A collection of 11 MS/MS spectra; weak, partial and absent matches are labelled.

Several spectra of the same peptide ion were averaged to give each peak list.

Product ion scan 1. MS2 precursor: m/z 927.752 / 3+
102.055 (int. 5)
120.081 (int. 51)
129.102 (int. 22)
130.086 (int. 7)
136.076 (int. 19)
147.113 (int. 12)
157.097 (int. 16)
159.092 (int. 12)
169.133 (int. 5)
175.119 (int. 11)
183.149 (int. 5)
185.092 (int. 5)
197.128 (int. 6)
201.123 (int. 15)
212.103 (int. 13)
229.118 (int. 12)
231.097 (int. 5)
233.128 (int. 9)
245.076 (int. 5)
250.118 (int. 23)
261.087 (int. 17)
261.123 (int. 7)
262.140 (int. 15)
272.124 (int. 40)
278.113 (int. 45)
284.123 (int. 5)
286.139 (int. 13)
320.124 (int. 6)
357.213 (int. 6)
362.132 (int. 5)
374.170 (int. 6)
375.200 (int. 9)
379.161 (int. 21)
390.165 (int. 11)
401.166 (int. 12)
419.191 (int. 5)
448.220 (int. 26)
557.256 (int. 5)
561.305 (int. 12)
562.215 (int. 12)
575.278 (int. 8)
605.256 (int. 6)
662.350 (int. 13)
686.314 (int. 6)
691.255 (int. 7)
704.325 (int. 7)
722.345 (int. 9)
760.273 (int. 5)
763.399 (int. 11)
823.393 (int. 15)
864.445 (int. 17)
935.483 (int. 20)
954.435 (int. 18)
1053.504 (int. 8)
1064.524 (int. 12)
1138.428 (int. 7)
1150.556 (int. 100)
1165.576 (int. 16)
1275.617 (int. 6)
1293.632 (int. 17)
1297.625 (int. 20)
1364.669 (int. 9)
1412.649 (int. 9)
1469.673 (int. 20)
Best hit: N(deam)YTPYEGDESFLAGATEATTTLWDK
Estimated probability: 0.99
Molecular formula: C124H177N27O46
Annotation:
102.055	imm. E
120.081	imm. F
129.102	y1-H2O
130.086	y1-NH3
136.076	imm. Y
147.113	y1
159.092	imm. W
261.087	b2-H2O
262.140	y2
362.132	b3-H2O
390.165	int(PYE)
448.220	y3
561.305	y4
562.215	int(PYEGD)
662.350	y5
691.255	int(PYEGDE)
763.399	y6
864.445	y7
935.483	y8
1064.524	y9
1165.576	y10
1275.617	y12-H2O
1293.632	y12
1364.669	y13

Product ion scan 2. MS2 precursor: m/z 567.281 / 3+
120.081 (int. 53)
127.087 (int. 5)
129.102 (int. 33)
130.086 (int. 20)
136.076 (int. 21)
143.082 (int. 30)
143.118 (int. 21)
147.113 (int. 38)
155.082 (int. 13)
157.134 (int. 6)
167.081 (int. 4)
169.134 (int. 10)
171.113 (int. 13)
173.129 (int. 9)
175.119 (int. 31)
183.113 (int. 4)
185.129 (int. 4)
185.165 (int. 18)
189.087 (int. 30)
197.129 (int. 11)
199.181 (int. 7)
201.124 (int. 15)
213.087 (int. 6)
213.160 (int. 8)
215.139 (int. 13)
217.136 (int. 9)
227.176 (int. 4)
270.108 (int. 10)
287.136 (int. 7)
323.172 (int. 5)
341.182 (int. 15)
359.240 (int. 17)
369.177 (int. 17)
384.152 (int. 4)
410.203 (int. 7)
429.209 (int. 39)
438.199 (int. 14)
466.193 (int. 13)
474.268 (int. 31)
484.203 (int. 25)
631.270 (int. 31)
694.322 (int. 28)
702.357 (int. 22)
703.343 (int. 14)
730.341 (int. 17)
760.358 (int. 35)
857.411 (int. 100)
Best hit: PDGVDFVIPGNDDAIR
Estimated probability: 0.99
Molecular formula: C74H114N20O26
Annotation:
120.081	imm. F
127.087	int(PG-CO)
155.082	int(PG)
157.134	int(AI-CO)
175.119	y1
185.129	int(AI)
185.165	int(VI-CO)
213.087	b2
213.160	int(VI)
270.108	b3
341.182	a4
359.240	y3
369.177	b4
384.152	int(PGND)
429.209	y8++
466.193	b5-H2O
474.268	y4
484.203	b5
631.270	b6
703.343	y6
730.341	b7
760.358	y7
857.411	y8

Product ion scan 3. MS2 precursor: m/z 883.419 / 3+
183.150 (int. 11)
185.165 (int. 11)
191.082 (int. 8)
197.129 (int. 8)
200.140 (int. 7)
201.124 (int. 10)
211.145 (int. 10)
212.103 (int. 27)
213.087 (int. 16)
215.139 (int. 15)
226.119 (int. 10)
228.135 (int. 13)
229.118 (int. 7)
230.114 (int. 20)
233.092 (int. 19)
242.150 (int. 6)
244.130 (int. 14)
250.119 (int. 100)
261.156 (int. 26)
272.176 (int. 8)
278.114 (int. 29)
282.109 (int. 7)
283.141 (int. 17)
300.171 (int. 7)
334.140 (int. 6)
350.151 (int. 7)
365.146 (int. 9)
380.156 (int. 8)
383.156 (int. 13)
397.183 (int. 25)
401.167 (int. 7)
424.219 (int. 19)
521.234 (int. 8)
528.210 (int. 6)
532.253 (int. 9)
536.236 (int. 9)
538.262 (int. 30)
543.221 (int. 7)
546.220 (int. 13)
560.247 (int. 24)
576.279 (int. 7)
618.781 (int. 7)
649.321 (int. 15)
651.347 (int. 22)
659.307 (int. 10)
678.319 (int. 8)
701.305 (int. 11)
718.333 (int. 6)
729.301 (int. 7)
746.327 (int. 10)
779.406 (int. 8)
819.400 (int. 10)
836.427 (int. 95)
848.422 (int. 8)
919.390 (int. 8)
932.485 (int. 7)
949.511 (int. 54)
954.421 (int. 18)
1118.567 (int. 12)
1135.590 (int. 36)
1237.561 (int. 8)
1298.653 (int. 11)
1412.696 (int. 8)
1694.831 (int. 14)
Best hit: NYPDSTYLPNANYWLGQLNYNK
Estimated probability: 0.99
Molecular formula: C122H170N30O37
Annotation:
183.150	int(LP-CO)
200.140	int(LN-CO)
211.145	int(LP)
212.103	int(PN)
213.087	int(PD)
228.135	int(LN)
242.150	int(QL)
244.130	y2-NH3
250.119	a2
261.156	y2
272.176	int(WL-CO)
278.114	b2
283.141	int(PNA)
300.171	int(WL)
350.151	int(YW)
397.183	int(PNAN)
401.167	int(PDST)
424.219	y3
521.234	y4-NH3
538.262	y4
560.247	int(PNANY)
651.347	y5
746.327	int(PNANYW)
779.406	y6
819.400	y7-NH3
836.427	y7
932.485	y8-NH3
949.511	y8
954.421	b8
1118.567	y9-NH3
1135.590	y9
1298.653	y10
1412.696	y11
1694.831	y14

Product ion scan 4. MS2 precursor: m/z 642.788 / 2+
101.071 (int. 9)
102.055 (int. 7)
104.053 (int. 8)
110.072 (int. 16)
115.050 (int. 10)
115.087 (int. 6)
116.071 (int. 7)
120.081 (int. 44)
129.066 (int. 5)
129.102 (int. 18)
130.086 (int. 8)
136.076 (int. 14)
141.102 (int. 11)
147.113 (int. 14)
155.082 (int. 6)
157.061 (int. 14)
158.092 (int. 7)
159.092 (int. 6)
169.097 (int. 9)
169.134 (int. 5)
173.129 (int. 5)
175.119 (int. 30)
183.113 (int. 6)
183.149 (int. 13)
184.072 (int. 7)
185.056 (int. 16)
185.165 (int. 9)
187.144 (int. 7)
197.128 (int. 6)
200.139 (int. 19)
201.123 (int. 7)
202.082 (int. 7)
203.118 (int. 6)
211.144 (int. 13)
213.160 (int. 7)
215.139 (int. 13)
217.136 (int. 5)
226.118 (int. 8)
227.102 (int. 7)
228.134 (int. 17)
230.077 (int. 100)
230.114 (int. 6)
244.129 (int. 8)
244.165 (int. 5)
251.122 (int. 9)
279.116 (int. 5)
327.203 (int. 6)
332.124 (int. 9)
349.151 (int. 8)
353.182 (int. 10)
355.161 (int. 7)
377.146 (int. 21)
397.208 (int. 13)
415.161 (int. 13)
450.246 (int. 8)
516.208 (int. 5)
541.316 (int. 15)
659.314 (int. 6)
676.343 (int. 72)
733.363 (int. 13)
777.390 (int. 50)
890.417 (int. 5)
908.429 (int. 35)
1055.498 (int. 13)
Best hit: NN(deam)FMTPEQFR
Estimated probability: 0.60
Other contenders: N(deam)NFMTPEQFR (prob. 0.40)
Annotation (best match):
101.071	imm. Q
102.055	imm. E
104.053	imm. M
120.081	imm. F
158.092	y1-NH3
175.119	y1
202.082	a2
227.102	int(PE)
230.077	b2
251.122	int(FM-CO)
279.116	int(FM)
349.151	a3
355.161	int(PEQ)
377.146	b3
450.246	y3
659.314	y5-NH3
676.343	y5
777.390	y6
890.417	y7-H2O
908.429	y7
1055.498	y8

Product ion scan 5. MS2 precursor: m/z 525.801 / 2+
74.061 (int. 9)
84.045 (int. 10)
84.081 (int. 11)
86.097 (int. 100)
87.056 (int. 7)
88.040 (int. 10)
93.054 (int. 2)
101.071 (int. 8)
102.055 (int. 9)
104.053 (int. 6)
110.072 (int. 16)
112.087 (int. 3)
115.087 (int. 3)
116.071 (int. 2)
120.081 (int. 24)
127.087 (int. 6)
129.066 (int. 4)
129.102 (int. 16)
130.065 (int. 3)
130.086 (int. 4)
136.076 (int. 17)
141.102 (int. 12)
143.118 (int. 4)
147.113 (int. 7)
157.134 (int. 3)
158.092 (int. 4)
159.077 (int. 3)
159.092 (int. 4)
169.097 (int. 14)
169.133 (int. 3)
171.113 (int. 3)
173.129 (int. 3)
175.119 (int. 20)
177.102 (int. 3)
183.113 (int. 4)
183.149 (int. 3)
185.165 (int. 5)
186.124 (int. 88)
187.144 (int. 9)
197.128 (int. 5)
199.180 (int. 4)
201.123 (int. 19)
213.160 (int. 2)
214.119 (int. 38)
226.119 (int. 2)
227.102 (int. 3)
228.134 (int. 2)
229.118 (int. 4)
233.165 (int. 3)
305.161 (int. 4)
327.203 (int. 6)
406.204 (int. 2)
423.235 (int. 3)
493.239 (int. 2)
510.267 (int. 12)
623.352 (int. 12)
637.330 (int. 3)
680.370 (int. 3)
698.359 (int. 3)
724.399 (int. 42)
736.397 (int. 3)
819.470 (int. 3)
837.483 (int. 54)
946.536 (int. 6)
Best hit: NVITLSTFR
Estimated probability: 0.99
Molecular formula: C47H79N13O14
Annotation:
74.061	imm. T
86.097	imm. L/I
87.056	a1
112.087	imm. R-NH3
120.081	imm. F
158.092	y1-NH3
173.129	int(LS-CO)
175.119	y1
183.113	int(LS-H2O)
185.165	int(VI-CO)
186.124	a2
201.123	int(LS)
213.160	int(VI)
214.119	b2
305.161	y2-NH3
327.203	b3
423.235	y3
493.239	y4-NH3
510.267	y4
623.352	y5
724.399	y6
819.470	y7-H2O
837.483	y7

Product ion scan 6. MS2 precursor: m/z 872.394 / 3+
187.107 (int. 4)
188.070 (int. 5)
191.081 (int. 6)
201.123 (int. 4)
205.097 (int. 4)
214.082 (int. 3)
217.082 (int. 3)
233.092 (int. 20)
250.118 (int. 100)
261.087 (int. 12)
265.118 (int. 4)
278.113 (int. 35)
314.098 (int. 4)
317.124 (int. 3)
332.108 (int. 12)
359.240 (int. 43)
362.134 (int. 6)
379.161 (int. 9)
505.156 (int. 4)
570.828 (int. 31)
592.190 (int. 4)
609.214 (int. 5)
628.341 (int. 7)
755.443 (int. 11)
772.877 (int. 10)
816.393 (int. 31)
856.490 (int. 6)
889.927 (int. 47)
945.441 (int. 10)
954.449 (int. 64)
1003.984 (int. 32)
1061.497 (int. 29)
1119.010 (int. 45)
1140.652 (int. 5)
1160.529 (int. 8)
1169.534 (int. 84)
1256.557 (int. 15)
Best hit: NYTDDVEFSC(cam)EDAGRTPIADLAR
Estimated probability: 0.99
Molecular formula: C109H167N31O42S
Annotation:
217.082	int(TD)
250.118	a2
261.087	b2-NH3
265.118	int(YT)
278.113	b2
314.098	int(TDD-H2O)
332.108	int(TDD)
359.240	y3
362.134	b3-NH3
379.161	b3
570.828	y11++
592.190	b5-NH3
609.214	b5
628.341	y12++
755.443	y7
772.877	y14++
816.393	y15++
856.490	y8
889.927	y16++
945.441	y17-H2O++
954.449	y17++
1003.984	y18++
1061.497	y19++
1119.010	y20++
1140.652	y11
1160.529	y21-H2O++
1169.534	y21++

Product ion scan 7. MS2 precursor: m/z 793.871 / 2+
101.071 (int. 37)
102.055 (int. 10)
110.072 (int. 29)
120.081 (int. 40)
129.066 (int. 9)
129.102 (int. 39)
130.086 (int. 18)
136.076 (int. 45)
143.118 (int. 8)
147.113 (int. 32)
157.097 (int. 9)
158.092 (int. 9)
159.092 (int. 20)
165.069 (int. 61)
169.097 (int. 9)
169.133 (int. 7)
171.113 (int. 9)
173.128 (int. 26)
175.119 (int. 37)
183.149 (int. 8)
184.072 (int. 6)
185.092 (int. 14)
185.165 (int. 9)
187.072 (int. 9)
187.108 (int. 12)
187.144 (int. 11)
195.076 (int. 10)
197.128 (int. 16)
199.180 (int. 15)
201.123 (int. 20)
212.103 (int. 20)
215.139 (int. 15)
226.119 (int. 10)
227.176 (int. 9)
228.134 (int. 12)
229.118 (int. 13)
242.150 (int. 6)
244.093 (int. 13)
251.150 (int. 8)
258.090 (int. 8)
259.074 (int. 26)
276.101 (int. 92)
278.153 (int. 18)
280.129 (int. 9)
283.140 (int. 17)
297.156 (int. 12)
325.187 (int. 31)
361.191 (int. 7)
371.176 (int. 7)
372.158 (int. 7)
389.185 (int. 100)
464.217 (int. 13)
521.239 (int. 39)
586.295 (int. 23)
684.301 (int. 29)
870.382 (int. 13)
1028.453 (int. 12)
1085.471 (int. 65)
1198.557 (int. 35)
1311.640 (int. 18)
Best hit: M(ox)QLIGGTWYGGEMK
Estimated probability: 0.99
Molecular formula: C70H107N17O21S2
Annotation:
101.071	imm. Q
102.055	imm. E
129.102	y1-H2O
130.086	y1-NH3
136.076	imm. Y
143.118	int(IG-CO)
147.113	y1
159.092	imm. W
171.113	int(IG)
187.072	int(GE)
199.180	int(LI-CO)
212.103	b2-CH4SO
227.176	int(LI)
228.134	int(IGG)
242.150	int(QL)
244.093	int(GGE)
258.090	b2-H2O
259.074	b2-NH3
276.101	b2
278.153	y2
325.187	b3-CH4SO
361.191	a3
371.176	b3-H2O
372.158	b3-NH3
389.185	b3
464.217	y4
521.239	y5
684.301	y6
870.382	y7
1028.453	y9
1085.471	y10
1198.557	y11
1311.640	y12

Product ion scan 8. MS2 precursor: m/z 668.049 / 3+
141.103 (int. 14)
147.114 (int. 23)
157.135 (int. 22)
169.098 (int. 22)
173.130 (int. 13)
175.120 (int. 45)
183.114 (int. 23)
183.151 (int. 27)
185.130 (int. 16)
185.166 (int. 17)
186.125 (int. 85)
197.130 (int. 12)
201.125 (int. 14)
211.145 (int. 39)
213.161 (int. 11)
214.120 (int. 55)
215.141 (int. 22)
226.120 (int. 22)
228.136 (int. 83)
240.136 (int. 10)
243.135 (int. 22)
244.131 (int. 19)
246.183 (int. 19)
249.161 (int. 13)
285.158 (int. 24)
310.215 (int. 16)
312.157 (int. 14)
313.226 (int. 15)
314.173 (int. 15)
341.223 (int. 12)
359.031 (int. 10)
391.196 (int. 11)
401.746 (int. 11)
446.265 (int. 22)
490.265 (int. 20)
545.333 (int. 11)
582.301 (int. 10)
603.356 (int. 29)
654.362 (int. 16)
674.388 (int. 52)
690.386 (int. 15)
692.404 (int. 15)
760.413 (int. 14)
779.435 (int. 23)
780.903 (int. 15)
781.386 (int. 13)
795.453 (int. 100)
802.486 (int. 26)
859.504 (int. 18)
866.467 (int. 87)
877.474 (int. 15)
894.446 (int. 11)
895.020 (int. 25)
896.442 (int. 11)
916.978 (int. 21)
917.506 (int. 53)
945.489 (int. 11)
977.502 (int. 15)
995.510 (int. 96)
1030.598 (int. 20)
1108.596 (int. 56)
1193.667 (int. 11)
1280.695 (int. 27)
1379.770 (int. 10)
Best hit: NVAKPLVSYIDKALVTDR
Estimated probability: 0.99
Molecular formula: C90H152N24O27
Annotation:
175.120	y1
186.125	a2
214.120	b2
285.158	b3
310.215	int(PLV)
313.226	int(KAL)
391.196	y3
401.746	y7++
490.265	y4
603.356	y5
674.388	y6
690.386	y12++
795.453	y14++
802.486	y7
859.504	y15++
895.020	y16++
917.506	y8
1030.598	y9
1193.667	y10
1280.695	y11
1379.770	y12

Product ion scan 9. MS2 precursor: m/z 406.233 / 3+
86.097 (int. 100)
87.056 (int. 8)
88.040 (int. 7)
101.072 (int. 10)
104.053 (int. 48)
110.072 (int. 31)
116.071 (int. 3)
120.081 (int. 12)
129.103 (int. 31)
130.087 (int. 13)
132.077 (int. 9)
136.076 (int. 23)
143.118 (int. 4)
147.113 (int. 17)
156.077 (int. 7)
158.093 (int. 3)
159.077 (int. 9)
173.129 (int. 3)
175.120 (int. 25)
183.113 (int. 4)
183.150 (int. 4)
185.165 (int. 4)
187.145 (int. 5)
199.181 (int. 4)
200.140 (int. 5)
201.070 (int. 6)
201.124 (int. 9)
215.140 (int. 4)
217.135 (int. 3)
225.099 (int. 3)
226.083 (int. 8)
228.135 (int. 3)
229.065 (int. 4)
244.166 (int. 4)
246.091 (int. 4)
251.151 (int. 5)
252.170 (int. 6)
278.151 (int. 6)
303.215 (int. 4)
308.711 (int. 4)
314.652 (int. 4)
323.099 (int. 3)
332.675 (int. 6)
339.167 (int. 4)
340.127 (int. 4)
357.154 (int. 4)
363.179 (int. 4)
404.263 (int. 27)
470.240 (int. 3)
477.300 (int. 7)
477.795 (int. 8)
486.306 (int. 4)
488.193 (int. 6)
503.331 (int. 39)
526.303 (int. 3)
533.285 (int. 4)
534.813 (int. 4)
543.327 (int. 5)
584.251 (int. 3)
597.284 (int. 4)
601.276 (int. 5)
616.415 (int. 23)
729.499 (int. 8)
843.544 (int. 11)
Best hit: MNQNLLVTKR
Estimated probability: 0.99
Molecular formula: C51H93N17O15S
Annotation:
86.097	imm. L/I
87.056	imm. N
101.072	imm. Q
104.053	imm. M
158.093	y1-NH3
173.129	int(VT-CO)
175.120	y1
183.113	int(VT-H2O)
200.140	int(NL-CO)
201.124	int(VT)
228.135	int(NL)
229.065	b2-NH3
246.091	b2
252.170	y4++
303.215	y2
308.711	y5++
357.154	int(NQN)
404.263	y3
470.240	int(NQNL)
477.300	y8-H2O++
477.795	y8-NH3++
486.306	y8++
488.193	b4
503.331	y4
534.813	y9-NH3++
543.327	y9++
584.251	b5-NH3
601.276	b5
616.415	y5
729.499	y6
843.544	y7

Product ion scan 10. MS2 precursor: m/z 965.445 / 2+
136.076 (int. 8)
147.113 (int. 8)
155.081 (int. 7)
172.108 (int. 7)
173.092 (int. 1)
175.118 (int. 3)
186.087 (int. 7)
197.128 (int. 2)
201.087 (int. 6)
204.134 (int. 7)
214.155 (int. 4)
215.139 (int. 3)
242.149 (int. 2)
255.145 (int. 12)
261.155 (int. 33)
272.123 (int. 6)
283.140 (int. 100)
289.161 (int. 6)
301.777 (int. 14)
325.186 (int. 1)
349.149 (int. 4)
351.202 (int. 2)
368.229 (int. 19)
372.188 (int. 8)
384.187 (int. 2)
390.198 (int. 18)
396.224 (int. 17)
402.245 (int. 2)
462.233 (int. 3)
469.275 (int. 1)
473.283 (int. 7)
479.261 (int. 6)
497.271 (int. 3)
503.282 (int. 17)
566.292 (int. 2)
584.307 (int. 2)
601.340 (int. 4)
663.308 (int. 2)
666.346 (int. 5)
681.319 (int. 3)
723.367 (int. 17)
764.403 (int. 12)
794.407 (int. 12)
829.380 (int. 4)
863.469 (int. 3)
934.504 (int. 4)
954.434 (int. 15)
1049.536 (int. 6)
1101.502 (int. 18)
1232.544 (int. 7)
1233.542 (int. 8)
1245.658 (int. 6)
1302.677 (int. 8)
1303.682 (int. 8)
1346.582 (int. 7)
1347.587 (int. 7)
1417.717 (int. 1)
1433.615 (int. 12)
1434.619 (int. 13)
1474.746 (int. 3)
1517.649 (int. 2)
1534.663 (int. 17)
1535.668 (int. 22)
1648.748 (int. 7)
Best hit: PGQITSNMFC(cam)AGYLEGGK
Estimated probability: 0.99
Molecular formula: C83H128N22O27S2
Annotation:
136.076	imm. Y
147.113	y1
155.081	b2
186.087	int(GQ)
197.128	int(IT-H2O)
204.134	y2
214.155	int(QI-CO)
215.139	int(IT)
242.149	int(QI)
255.145	a3
261.155	y3
283.140	b3
368.229	a4
372.188	y4-H2O
390.198	y4
396.224	b4
469.275	a5
479.261	b5-H2O
497.271	b5
503.282	y5
566.292	b6-H2O
584.307	b6
666.346	y6
681.319	b7-NH3
723.367	y7
794.407	y8
829.380	b8
954.434	y9
1101.502	y10
1232.544	y11
1233.542	y11 13C
1346.582	y12
1347.587	y12 13C
1433.615	y13
1434.619	y13 13C
1517.649	y14-NH3
1534.663	y14
1535.668	y14 13C

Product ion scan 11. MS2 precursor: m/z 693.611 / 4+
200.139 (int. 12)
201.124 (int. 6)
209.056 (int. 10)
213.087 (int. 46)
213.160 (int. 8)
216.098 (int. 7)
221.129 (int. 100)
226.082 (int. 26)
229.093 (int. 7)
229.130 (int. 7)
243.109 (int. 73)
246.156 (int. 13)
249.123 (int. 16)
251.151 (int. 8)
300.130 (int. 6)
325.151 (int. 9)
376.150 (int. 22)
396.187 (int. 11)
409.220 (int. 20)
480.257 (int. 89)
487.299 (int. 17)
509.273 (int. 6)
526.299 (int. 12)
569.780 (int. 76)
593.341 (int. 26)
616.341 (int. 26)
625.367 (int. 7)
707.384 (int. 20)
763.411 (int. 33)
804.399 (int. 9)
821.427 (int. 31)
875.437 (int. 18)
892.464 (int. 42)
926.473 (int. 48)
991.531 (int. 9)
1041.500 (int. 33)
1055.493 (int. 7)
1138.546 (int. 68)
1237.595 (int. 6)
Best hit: NQVALVSQNVHLFNDTVANNIAYAR
Estimated probability: 0.90
Molecular formula: C121H191N37O38
Annotation:
201.124	int(TV)
213.160	int(LV)
216.098	int(SQ)
226.082	b2-NH3
229.093	int(NN)
229.130	y2-NH3
243.109	b2
246.156	y2
251.151	int(HL)
300.130	int(ANN)
325.151	b3-NH3
396.187	b4-NH3
409.220	y3
480.257	y4
509.273	b5-NH3
526.299	b5
593.341	y5
625.367	b6
707.384	y6
804.399	y7-NH3
821.427	y7
875.437	y8-NH3
892.464	y8
991.531	y9

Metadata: Sample origin: Escherichia coli. Fragmentation: HCD.